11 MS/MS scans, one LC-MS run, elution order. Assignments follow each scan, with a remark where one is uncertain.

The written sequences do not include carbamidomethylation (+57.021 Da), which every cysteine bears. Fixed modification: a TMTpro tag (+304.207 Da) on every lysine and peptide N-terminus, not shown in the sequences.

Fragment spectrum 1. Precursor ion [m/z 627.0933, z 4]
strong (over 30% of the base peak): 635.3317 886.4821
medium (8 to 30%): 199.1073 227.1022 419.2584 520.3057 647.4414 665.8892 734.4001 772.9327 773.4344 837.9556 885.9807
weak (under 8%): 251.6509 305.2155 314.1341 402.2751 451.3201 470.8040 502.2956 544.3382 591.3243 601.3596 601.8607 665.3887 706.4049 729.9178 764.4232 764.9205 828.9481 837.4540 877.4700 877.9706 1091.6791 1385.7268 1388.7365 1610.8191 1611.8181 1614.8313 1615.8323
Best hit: NTDVPESQQNFHRPVK with an M+1 precursor
Conf.: 99%
Other contenders: none in contention
Chemical formula: C97[13C]14H176N28[15N]4O33 | Bond coverage: 13 of 15 | Protein match: PHD finger protein 3 (PHF3, Q92576) | Position in protein: 531-546 | Protein's organism: Homo sapiens | Stretches of unproven order: S7-Q8, P14-V15
What each peak is: 199.1073 int. PE-CO; 227.1022 int. PE; 305.2155 whole tag; 314.1341 int. PES; 402.2751 y4++; 419.2584 b1; 451.3201 y1; 470.8040 y5++; 502.2956 b2-H2O; 520.3057 b2; 544.3382 y6++; 601.3596 y7++; 601.8607 y7++ isotope; 635.3317 b3; 647.4414 y3; 665.3887 y8++; 665.8892 y8++ isotope; 706.4049 a4; 734.4001 b4; 764.4232 y10-NH3++; 764.9205 y10-NH3++ isotope; 772.9327 y10++; 773.4344 y10++ isotope; 828.9481 y11-NH3++; 837.4540 y11++; 837.9556 y11++ isotope; 877.4700 y12-NH3++; 877.9706 y12-NH3++ isotope; 885.9807 y12++; 886.4821 y12++ isotope

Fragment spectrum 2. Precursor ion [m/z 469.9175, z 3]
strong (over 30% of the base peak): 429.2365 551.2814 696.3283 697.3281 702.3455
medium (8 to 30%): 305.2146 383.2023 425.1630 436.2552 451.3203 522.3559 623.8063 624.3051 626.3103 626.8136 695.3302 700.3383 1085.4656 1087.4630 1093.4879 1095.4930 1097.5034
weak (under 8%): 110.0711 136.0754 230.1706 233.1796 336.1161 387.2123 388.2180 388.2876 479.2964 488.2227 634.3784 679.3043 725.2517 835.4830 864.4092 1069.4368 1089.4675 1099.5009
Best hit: MDPTDAK with a sodium ion in place of a proton (+21.982 Da); the site is not settled
Conf.: 90%
Other contenders: none in contention
Protein match: Hsp90 co-chaperone Cdc37 (CDC37, Q16543) | Position in protein: 324-330 | Protein's organism: Homo sapiens
What each peak is: 305.2146 whole tag; 336.1161 int. PTD[Cation:Na]; 429.2365 y5++; 436.2552 b1; 451.3203 y1; 522.3559 y2; 551.2814 b2

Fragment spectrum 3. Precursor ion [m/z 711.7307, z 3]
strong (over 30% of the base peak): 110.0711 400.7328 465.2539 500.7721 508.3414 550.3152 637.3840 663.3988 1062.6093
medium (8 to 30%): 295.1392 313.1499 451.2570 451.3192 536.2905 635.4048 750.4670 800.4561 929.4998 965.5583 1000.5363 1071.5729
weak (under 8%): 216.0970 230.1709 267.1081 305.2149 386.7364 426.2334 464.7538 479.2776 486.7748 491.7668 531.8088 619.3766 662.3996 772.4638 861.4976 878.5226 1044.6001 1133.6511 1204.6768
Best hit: SSALHEAAPSQLEGK
Conf.: 99%
Other contenders: none in contention
Chemical formula: C80[13C]14H155N21[15N]4O30 | Bond coverage: 13 of 14 | Protein match: Uncharacterized protein C1orf198 (C1orf198, Q9H425) | Position in protein: 272-286 | Protein's organism: Homo sapiens | Stretches of unproven order: S1-S2
What each peak is: 110.0711 imm. H; 216.0970 int. SQ; 267.1081 int. HE; 295.1392 int. PSQ-H2O; 305.2149 whole tag; 313.1499 int. PSQ; 400.7328 b5++; 426.2334 int. PSQL; 451.3192 y1; 465.2539 b6++; 479.2776 b2; 491.7668 b7-H2O++; 500.7721 b7++; 508.3414 y2; 531.8088 y7++; 536.2905 b8++; 550.3152 b3; 619.3766 y3-H2O; 635.4048 a4; 637.3840 y3; 663.3988 b4; 750.4670 y4; 772.4638 a5; 800.4561 b5; 861.4976 y5-NH3; 878.5226 y5; 929.4998 b6; 965.5583 y6; 1000.5363 b7; 1044.6001 y7-H2O; 1062.6093 y7; 1071.5729 b8; 1133.6511 y8; 1204.6768 y9

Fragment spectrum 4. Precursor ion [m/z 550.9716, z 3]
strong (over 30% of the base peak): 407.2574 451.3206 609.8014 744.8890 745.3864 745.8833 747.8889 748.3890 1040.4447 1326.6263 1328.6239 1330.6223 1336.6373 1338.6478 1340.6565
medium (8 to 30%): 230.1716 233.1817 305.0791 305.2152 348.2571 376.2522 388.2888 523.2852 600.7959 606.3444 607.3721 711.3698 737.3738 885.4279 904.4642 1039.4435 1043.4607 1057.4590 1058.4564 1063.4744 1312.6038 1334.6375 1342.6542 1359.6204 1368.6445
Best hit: no confident match

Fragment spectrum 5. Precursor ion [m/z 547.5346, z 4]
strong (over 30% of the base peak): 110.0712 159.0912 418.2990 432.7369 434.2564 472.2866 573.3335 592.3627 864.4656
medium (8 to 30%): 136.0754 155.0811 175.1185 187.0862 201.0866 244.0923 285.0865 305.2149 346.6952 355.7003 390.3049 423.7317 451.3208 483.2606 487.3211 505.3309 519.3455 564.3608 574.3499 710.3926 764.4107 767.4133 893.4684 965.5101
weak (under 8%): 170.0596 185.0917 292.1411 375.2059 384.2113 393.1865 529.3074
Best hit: LSSWDQAETPGHTPSLR with an M+1 precursor
Conf.: 99%
Other contenders: none in contention
Chemical formula: C89[13C]7H149N25[15N]2O31 | Bond coverage: 11 of 16 | Protein match: Splicing factor 3B subunit 1 (SF3B1, O75533) | Position in protein: 215-231 | Protein's organism: Homo sapiens | Stretches of unproven order: W4-D5, Q6-E8, P14-L16
What each peak is: 110.0712 imm. H; 155.0811 int. PG; 159.0912 imm. W; 175.1185 y1; 185.0917 int. PS; 201.0866 int. AE; 244.0923 int. DQ; 292.1411 int. PGH; 305.2149 whole tag; 346.6952 y6-H2O++; 355.7003 y6++; 375.2059 y7-H2O++; 384.2113 y7++; 390.3049 a1; 393.1865 int. TPGH; 418.2990 b1; 423.7317 y8-H2O++; 432.7369 y8++; 472.2866 y4; 483.2606 y9++; 487.3211 b2-H2O; 505.3309 b2; 564.3608 a3; 573.3335 y5; 574.3499 b3-H2O; 592.3627 b3; 710.3926 y6; 767.4133 y7; 864.4656 y8; 893.4684 b5; 965.5101 y9

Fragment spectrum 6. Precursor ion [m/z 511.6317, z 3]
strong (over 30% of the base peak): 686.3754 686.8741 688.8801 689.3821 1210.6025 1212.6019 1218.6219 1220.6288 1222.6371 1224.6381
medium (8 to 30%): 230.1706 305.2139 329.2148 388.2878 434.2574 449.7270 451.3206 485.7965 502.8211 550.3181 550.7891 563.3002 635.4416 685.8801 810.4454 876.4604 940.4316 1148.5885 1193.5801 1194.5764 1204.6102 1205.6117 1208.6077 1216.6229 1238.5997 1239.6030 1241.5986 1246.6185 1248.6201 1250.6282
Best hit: EELAEALK with a sodium ion in place of a proton (+21.982 Da) (unlocalised)
Conf.: 40%
Other contenders: none in contention
What each peak is: 305.2139 whole tag; 434.2574 b1; 451.3206 y1; 485.7965 y6++; 550.3181 y7++; 563.3002 b2; 635.4416 y3

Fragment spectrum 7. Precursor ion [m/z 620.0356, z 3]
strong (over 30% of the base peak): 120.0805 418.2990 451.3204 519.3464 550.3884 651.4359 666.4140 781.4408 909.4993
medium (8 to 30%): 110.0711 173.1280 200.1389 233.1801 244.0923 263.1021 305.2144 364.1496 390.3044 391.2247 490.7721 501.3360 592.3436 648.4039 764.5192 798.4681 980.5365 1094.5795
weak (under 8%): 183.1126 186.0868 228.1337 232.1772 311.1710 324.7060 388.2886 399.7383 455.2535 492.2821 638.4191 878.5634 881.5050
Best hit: ITFDQANLTVK
Conf.: 99%
Other contenders: none in contention
Chemical formula: C72[13C]14H142N16[15N]4O24 | Bond coverage: 10 of 10 | Protein match: Galectin-1 (LGALS1, P09382) | Position in protein: 90-100 | Protein's organism: Homo sapiens | Stretches of unproven order: none
What each peak is: 120.0805 imm. F; 186.0868 int. AN; 200.1389 int. NL-CO; 228.1337 int. NL; 244.0923 int. DQ; 263.1021 int. FD; 305.2144 whole tag; 364.1496 int. TFD; 390.3044 a1; 418.2990 b1; 451.3204 y1; 501.3360 b2-H2O; 519.3464 b2; 550.3884 y2; 638.4191 a3; 648.4039 b3-H2O; 651.4359 y3; 666.4140 b3; 764.5192 y4; 781.4408 b4; 878.5634 y5; 881.5050 a5; 909.4993 b5; 980.5365 b6; 1094.5795 b7

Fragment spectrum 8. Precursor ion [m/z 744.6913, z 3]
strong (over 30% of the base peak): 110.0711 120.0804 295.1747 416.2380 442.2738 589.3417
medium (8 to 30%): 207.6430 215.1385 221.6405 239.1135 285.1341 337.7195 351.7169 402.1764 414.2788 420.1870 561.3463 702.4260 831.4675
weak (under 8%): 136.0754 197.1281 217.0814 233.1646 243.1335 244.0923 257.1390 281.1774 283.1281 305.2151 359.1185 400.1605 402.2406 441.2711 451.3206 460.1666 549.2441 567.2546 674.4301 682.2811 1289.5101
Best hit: HFIEITDDQFDFHTY
Conf.: 99%
Other contenders: none in contention
Chemical formula: C98[13C]7H143N21[15N]2O31 | Bond coverage: 8 of 14 | Protein match: N-alpha-acetyltransferase 15, NatA auxiliary subunit (NAA15, Q9BXJ9) | Position in protein: 514-528 | Protein's organism: Homo sapiens | Stretches of unproven order: I5-F10, T14-Y15
What each peak is: 110.0711 imm. H; 120.0804 imm. F; 136.0754 imm. Y; 197.1281 int. IT-H2O; 215.1385 int. IT; 217.0814 int. TD; 221.6405 b1++; 239.1135 int. HT; 243.1335 int. IE; 244.0923 int. DQ; 257.1390 int. FH-CO; 283.1281 y2; 285.1341 int. FH; 295.1747 b2++; 305.2151 whole tag; 351.7169 b3++; 359.1185 int. DDQ; 400.1605 int. DFH; 402.1764 y3-H2O; 414.2788 a1; 416.2380 b4++; 420.1870 y3; 442.2738 b1; 460.1666 int. TDDQ; 549.2441 y4-H2O; 561.3463 a2; 567.2546 y4; 589.3417 b2; 674.4301 a3; 682.2811 y5; 702.4260 b3; 831.4675 b4

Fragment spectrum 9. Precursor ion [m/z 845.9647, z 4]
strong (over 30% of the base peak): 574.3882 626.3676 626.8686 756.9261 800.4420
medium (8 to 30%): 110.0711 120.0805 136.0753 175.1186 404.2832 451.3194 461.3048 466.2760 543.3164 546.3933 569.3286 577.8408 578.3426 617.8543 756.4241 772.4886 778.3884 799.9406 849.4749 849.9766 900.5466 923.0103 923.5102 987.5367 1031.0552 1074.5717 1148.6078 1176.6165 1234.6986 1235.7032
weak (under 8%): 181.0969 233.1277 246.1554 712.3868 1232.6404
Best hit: VGLPTQQGFSSQFVSPYPPPLPQRPPPR with an M+2 precursor
Conf.: 65%
Other contenders: VGLPTQQGFSSQ[Deamidated]FVSPYPPPLPQRPPPR with an M+1 precursor, 25%
Deamidation and a 13C precursor both add about 1 Da.
Protein match: Vacuolar protein sorting-associated protein 37B (VPS37B, Q9H9H4) | Position in protein: 247-274 | Protein's organism: Homo sapiens
What each peak is (best match): 120.0805 imm. F; 136.0753 imm. Y; 175.1186 y1; 404.2832 b1; 461.3048 b2; 466.2760 y4; 546.3933 a3; 569.3286 y10-NH3++; 574.3882 b3; 577.8408 y10++; 578.3426 y10++ isotope; 617.8543 y11-NH3++; 626.3676 y11++; 626.8686 y11++ isotope; 756.4241 y13++; 756.9261 y13++ isotope; 772.4886 b5; 799.9406 y14++; 800.4420 y14++ isotope; 849.4749 y15++; 849.9766 y15++ isotope; 900.5466 b6; 923.0103 y16++; 923.5102 y16++ isotope; 1234.6986 y11-NH3; 1235.7032 y11-NH3 isotope

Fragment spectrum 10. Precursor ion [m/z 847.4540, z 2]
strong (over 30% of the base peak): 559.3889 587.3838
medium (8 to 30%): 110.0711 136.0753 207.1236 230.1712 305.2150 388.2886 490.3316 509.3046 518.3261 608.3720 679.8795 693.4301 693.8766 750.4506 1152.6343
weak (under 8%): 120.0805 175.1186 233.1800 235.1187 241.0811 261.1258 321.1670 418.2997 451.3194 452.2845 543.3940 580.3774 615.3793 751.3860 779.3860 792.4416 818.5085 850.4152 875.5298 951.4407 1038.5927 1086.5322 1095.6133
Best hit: FGVPLGYGGPHAAF
Conf.: 99%
Other contenders: none in contention
Chemical formula: C76[13C]7H117N17[15N]2O19 | Bond coverage: 9 of 13 | Protein match: Glycine dehydrogenase (decarboxylating), mitochondrial (GLDC, P23378) | Position in protein: 320-333 | Protein's organism: Homo sapiens | Stretches of unproven order: P4-L5, P10-H11, A12-F14
What each peak is: 110.0711 imm. H; 120.0805 imm. F; 136.0753 imm. Y; 305.2150 whole tag; 452.2845 b1; 509.3046 b2; 580.3774 a3; 608.3720 b3; 693.8766 b11++; 818.5085 b5; 875.5298 b6; 1038.5927 b7; 1086.5322 y11; 1095.6133 b8; 1152.6343 b9

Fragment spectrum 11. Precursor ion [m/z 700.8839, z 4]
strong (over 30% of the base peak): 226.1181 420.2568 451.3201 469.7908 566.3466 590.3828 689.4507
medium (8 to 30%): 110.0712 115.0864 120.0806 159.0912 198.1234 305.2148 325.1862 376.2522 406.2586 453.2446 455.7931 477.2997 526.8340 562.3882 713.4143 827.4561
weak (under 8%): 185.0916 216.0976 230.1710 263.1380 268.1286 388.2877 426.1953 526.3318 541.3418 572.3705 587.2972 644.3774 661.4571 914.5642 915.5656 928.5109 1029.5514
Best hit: ATLVPQVQPSTSAWTTNFDK with an M+1 precursor
Conf.: 95%
Other contenders: none in contention
Chemical formula: C114[13C]14H201N27[15N]4O38 | Bond coverage: 11 of 19 | Protein match: Zinc finger protein 830 (ZNF830, Q96NB3) | Position in protein: 118-137 | Protein's organism: Homo sapiens | Stretches of unproven order: P5-Q6, V7-W14
What each peak is: 120.0806 imm. F; 159.0912 imm. W; 185.0916 int. PS; 198.1234 int. PQ-CO; 216.0976 int. TN; 226.1181 int. PQ; 305.2148 whole tag; 325.1862 int. VPQ; 376.2522 b1; 451.3201 y1; 453.2446 int. PQVQ; 477.2997 b2; 562.3882 a3; 566.3466 y2; 572.3705 b3-H2O; 590.3828 b3; 661.4571 a4; 689.4507 b4; 713.4143 y3; 827.4561 y4; 914.5642 b6; 915.5656 b6 isotope; 928.5109 y5; 1029.5514 y6

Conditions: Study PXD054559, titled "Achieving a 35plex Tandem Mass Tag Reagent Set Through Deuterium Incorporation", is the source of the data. The sample was prepared from Homo sapiens. Conditions of this sample: material: cells. Proteins were digested with trypsin. The fragments were produced by HCD.